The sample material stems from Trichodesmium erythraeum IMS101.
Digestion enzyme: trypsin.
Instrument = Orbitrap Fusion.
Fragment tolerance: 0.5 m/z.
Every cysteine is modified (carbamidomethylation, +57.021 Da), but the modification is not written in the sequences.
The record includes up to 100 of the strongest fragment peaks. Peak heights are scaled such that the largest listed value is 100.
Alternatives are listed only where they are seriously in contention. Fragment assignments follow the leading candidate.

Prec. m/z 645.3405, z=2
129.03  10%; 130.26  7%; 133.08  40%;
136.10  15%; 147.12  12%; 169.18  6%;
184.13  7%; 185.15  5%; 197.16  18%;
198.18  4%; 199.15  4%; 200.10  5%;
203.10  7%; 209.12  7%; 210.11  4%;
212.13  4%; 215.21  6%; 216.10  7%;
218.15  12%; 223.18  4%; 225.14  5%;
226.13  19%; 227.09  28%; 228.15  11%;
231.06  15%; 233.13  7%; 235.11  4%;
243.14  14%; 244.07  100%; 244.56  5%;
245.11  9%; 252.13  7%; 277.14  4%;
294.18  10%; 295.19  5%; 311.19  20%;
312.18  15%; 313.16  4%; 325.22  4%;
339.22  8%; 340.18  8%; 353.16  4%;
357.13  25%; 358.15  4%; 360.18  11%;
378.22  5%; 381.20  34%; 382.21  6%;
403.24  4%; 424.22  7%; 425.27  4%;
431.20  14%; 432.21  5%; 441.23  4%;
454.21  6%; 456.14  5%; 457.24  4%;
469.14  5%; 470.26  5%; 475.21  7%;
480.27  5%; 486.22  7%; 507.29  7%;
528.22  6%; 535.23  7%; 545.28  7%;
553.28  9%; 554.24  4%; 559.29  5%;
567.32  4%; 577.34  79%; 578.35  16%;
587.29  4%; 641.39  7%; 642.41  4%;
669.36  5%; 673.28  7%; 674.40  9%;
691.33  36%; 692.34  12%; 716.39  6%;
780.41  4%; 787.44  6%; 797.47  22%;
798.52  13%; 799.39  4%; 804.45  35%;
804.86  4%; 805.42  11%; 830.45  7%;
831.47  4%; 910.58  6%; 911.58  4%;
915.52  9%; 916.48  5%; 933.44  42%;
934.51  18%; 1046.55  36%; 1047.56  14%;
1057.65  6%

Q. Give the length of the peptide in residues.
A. The peptide is 11 residues long.

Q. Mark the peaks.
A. 147.12 y1; 218.15 y2; 381.20 y3; 480.27 y4; 577.34 y5; 691.33 y6; 804.45 y7; 933.44 y8; 1046.55 y9; 244.07 b2; 357.13 b3; 486.22 b4; 129.03 y1-H2O; 200.10 y2-H2O; 674.40 y6-NH3; 787.44 y7-NH3; 915.52 y8-H2O; 226.13 b2-H2O; 227.09 b2-NH3; 339.22 b3-H2O; 340.18 b3-NH3; 469.14 b4-NH3; 216.10 a2; 136.10 Imm-Y; 358.15 b3 13C; 382.21 y3 13C; 578.35 y5 13C; 692.34 y6 13C; 934.51 y8 13C; 1047.56 y9 13C

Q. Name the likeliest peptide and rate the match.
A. DQIEINPVYAK
ID confidence: confident

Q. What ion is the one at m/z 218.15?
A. Peak m/z 218.15 -> y2: the last 2 residues (AK), charge 1+.

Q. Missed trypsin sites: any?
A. The peptide contains none.

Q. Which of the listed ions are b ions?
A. b2, b3 and b4.